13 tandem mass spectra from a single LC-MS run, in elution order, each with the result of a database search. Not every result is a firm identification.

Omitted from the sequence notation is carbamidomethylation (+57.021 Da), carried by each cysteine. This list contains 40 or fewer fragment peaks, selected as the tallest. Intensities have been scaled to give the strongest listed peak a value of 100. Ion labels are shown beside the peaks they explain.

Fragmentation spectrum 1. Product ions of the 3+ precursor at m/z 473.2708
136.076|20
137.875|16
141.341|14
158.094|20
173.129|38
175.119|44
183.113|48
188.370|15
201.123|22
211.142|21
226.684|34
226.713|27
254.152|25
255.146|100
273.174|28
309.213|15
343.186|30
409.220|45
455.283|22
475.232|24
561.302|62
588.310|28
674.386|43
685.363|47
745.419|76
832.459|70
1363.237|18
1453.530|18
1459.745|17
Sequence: no peptide assigned

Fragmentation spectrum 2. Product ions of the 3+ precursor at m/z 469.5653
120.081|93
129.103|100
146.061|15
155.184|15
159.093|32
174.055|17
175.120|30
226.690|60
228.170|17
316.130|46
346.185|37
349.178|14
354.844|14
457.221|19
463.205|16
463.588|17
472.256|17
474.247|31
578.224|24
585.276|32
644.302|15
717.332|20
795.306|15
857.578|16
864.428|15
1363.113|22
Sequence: not identified

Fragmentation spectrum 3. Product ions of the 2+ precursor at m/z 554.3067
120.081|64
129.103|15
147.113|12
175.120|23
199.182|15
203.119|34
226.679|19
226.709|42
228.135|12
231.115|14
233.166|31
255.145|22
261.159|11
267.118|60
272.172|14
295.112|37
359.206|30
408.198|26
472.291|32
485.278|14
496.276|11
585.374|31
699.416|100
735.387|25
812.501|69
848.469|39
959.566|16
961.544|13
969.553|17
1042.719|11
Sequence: no confident match
A peptide near this m/z would explain some peaks: M(+15.99)FLNLLSPR (2+, m/z 553.80): y1 175.12, y2 272.17, b2 295.11, y3 359.21, b3 408.20, y4 472.29, y5 585.37, y6 699.42, y7 812.50, y8 959.57

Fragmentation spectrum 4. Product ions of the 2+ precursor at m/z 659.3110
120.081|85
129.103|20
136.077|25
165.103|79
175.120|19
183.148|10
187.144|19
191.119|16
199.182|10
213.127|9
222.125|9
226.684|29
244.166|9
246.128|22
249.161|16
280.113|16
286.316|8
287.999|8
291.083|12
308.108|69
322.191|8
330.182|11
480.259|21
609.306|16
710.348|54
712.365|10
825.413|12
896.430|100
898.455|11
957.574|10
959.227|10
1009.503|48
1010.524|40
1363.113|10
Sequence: no peptide assigned

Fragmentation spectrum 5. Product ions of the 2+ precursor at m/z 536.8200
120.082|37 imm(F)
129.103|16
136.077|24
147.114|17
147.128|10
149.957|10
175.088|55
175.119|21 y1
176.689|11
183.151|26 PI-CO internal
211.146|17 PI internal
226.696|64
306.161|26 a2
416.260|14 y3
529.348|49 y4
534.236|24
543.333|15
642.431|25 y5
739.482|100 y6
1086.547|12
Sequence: FWPIIQIR - 0.95
Elemental formula: C54H81N13O10
Mass error: +2.3 ppm
Share of listed intensity explained: 55%

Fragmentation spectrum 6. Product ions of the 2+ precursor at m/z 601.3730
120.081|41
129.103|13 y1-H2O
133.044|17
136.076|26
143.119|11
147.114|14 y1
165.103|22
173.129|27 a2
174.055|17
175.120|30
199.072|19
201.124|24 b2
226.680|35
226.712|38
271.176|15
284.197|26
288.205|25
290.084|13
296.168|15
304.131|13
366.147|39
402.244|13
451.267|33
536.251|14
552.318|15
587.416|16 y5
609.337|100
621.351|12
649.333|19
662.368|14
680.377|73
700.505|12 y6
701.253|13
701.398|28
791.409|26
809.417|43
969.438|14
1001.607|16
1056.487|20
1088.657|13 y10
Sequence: LSSDVLTLLIK - 0.85
Elemental formula: C55H100N12O17
Mass error: -1.2 ppm
Share of listed intensity explained: 12%

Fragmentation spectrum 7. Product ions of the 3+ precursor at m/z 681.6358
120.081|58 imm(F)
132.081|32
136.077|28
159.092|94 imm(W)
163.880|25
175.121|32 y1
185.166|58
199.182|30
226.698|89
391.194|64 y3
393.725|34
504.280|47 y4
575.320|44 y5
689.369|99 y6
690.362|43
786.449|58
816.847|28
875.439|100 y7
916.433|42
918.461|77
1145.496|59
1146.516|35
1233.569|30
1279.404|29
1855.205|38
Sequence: AEQM(+15.99)FGEMEVWNAISER - 0.45; AEQMFGEM(+15.99)EVWNAISER - 0.45

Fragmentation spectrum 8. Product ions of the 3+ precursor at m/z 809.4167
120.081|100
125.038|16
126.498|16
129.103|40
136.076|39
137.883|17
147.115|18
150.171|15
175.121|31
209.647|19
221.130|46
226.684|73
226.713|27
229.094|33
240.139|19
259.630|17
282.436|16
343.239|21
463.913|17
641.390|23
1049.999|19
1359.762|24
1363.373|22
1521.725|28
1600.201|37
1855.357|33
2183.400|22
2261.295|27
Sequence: no confident match

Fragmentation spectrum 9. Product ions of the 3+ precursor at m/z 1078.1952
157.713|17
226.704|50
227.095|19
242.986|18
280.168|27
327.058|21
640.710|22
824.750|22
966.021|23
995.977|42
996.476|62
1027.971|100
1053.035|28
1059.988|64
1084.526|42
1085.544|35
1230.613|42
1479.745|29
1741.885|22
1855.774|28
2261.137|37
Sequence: no peptide assigned

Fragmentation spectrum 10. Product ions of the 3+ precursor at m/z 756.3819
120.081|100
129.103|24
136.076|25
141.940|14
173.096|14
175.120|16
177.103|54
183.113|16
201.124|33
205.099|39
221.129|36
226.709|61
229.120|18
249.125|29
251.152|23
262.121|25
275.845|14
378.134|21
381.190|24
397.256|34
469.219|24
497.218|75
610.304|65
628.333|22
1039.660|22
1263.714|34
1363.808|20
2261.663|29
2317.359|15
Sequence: none found

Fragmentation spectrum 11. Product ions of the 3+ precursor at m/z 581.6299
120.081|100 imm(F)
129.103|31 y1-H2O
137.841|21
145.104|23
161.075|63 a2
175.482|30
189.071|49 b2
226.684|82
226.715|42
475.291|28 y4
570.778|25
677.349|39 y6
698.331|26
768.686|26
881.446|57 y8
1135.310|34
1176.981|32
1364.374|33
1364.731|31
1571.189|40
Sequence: GMVFSINLGFSDLTNK - 0.90
Elemental formula: C78H123N19O24S
Mass error: -1.7 ppm
Share of listed intensity explained: 45%

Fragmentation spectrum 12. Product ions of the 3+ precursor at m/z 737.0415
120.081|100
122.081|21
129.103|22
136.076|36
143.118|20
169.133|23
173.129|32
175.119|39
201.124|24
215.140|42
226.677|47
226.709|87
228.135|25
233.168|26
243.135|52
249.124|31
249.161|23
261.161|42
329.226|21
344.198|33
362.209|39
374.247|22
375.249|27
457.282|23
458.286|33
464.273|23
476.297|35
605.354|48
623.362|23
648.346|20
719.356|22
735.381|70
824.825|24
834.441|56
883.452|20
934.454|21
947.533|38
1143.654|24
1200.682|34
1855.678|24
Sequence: no reliable match
A peptide near this m/z would explain some peaks: ENLIYTYIGPVLVSVNPYR (3+, m/z 737.40): y1 175.12, y5 648.35, y6 735.38, y8 947.53, y10 1143.65, y11 1200.68

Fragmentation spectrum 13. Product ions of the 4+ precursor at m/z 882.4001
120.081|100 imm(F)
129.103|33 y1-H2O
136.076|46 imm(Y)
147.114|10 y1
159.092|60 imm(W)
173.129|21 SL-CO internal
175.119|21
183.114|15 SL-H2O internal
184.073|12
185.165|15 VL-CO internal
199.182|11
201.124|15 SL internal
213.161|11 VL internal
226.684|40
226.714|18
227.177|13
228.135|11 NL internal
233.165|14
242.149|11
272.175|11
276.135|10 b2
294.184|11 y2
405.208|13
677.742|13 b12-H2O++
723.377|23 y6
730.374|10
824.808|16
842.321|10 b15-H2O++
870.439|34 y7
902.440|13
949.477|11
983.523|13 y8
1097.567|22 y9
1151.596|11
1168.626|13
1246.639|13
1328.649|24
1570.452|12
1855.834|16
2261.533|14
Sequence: FQDM(+15.99)MGHGSDYSLSEVLWVCANLFSDVQFK - 0.45; FQDMM(+15.99)GHGSDYSLSEVLWVCANLFSDVQFK - 0.45

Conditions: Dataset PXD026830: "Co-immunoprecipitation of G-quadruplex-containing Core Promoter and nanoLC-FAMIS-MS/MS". Source organism: Homo sapiens. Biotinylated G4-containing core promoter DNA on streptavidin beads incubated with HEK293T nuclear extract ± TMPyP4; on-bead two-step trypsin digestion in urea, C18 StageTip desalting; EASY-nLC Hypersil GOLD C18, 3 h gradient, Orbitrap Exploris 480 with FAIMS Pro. The sample: strain: HEK293T; material: nuclear extract; extract: pull-down with biotinylated G4-containing core promoter DNA; treatment: TMPyP4; dose: 20 µM. The peptides result from digestion with trypsin. The fragmentation method was HCD, and the measurements were made on Orbitrap Exploris 480.